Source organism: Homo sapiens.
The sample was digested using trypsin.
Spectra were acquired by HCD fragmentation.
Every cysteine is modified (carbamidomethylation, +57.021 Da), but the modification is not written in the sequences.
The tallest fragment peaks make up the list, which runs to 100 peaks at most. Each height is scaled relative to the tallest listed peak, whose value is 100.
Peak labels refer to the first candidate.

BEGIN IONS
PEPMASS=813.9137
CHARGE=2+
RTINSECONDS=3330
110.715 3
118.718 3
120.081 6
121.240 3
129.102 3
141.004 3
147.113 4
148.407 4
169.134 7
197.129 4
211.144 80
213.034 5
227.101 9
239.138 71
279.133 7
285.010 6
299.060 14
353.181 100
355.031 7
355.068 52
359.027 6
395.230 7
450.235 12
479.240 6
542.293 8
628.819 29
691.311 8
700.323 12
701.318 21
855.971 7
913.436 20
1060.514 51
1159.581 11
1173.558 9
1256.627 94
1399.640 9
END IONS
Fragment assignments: 147.113 [y1 +K], 395.230 [y3 +TF], 542.293 [y4 +F], 913.436 [y7 +NEQ], 1060.514 [y8 +F], 1159.581 [y9 +V], 1256.627 [y10 +P], 628.819 [y10^2], 129.102 [y1-H2O], 239.138 [b2-H2O], 353.181 [b3-H2O], 450.235 [b4-H2O], 169.134 [internal PV-CO], 197.129 [internal PV], 120.081 [immonium F]
Putative peptide: [Acetyl]-TLNPVFNEQFTFK
Chance of being right: 99%
Close rivals: none close
Modifications: acetylation on the N-terminus
Elemental formula: C77H111N17O22
Error: +2.4 ppm
Share of listed intensity explained: 61%
Protein's organism: Homo sapiens
Precursor neutral mass: 1625.813 Da
Order not fixed by the main ion series: T1-N3, N7-Q9, T11-F12